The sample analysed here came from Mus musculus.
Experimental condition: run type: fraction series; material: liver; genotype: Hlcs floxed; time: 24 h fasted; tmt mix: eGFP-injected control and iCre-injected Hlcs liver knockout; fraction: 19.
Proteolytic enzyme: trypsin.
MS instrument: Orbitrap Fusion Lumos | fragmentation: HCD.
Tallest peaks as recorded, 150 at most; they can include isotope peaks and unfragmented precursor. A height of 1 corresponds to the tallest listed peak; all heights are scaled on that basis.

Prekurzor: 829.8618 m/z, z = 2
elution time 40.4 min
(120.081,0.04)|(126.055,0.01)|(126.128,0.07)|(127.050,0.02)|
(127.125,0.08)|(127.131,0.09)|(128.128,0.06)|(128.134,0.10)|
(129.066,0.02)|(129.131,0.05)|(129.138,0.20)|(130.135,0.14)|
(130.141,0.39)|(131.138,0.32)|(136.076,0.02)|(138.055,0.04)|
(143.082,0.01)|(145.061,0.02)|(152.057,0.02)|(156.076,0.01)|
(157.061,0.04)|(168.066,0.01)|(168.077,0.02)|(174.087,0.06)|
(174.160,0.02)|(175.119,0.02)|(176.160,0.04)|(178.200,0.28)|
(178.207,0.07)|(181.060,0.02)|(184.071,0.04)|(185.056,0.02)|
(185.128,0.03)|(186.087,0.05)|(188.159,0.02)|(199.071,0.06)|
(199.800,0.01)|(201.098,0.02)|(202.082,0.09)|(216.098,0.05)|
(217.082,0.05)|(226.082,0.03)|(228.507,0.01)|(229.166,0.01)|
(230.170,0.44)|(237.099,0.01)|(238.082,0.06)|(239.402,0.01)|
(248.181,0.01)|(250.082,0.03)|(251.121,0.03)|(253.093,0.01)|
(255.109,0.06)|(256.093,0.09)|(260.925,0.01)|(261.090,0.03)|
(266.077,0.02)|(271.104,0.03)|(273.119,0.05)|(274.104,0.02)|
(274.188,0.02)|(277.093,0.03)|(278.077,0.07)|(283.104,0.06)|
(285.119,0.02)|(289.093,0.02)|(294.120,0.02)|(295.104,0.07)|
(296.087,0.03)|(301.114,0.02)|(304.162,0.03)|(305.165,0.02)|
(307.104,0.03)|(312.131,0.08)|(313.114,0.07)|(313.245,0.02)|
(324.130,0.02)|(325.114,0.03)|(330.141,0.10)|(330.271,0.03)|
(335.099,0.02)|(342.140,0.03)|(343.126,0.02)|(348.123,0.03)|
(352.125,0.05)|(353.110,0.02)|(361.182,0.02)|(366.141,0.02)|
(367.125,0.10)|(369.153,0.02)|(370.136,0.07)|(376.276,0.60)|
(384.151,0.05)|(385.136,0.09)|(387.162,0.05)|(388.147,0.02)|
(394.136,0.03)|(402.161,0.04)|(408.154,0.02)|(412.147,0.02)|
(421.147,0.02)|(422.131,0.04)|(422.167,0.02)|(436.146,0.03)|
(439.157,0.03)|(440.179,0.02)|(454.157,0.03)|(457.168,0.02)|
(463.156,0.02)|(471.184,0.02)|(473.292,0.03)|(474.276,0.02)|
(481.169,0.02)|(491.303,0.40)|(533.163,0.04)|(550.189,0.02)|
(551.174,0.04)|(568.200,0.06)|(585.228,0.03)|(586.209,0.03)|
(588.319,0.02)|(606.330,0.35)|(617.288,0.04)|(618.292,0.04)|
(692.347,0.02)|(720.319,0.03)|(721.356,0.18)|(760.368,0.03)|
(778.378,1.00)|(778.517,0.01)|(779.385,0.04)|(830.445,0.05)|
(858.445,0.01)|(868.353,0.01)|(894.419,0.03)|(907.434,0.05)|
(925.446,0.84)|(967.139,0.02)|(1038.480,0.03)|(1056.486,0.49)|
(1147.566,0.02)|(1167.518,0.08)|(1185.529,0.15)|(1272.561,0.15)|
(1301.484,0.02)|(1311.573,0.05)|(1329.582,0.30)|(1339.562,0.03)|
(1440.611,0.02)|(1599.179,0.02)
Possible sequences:
1. NSQGSEMFGDDDK(tmt) (99%)
Molecular formula: C64[13C]4H104N17[15N]O28S
Mass error: -0.1 ppm
Share of listed intensity explained: 74%
Cleavages seen: 11 of 12
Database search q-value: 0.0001
Protein match: Desmoplakin (Dsp, E9Q557)
Neutral mass: 1657.709 Da
Peak assignments:
  778.378 y5
  925.446 y6
  376.276 y1
  1056.486 y7
  230.170 cleaved tag
  491.303 y2
  130.141 reporter
  606.330 y3
  131.138 reporter
  1329.582 y10
  129.138 reporter
  721.356 y4
  1272.561 y9
  1185.529 y8
  130.135 reporter
  128.134 reporter
  330.141 b3
  127.131 reporter
  202.082 b2
  256.093 GSE-H2O internal
  127.125 reporter
  1167.518 y8-H2O
  312.131 b3-H2O
  313.114 b3-NH3
  126.128 reporter
  370.136 b4-NH3
  128.128 reporter
  199.071 SE-H2O internal
  174.087 a2
  255.109 SQG-H2O internal
  387.162 b4
  1311.573 y10-H2O
  216.098 SQ internal
  217.082 SE internal
  273.119 SQG internal
  129.131 reporter
  907.434 y6-H2O
  186.087 QG internal
  184.071 b2-H2O
  402.161 QGSE internal
  120.081 Imm-F
  779.385 y5 isotope
  760.368 y5-H2O
  348.123 SEM internal
  585.228 b6-H2O
  720.319 y11-H2O 2+
  261.090 EM internal
  473.292 y2-H2O
  586.209 b6-NH3
  1038.480 y7-H2O
  457.168 b5-NH3
  127.050 GS-H2O internal
  588.319 y3-H2O
  1440.611 y11-NH3
  185.056 b2-NH3
  369.153 b4-H2O
  145.061 GS internal
  274.104 GSE internal
  474.276 y2-NH3